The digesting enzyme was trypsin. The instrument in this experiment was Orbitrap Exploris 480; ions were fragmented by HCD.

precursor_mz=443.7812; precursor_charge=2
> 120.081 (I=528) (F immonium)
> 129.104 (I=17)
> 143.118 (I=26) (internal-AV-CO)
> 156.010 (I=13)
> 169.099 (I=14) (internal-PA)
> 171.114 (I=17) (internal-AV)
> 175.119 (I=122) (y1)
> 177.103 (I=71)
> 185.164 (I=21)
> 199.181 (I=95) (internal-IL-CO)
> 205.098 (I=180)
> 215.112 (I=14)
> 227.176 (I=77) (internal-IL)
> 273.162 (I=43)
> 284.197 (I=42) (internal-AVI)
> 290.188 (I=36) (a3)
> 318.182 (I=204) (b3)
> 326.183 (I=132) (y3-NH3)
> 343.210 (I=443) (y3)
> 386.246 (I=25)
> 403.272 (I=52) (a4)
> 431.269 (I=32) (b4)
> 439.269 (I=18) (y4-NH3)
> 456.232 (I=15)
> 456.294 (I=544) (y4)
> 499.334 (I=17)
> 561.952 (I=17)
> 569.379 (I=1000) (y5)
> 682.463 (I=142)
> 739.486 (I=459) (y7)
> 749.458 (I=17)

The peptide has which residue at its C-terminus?
That is arginine (R).

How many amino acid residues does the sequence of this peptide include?
Peptide length = 8 residues.

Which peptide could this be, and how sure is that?
  FAVILPAR	0.99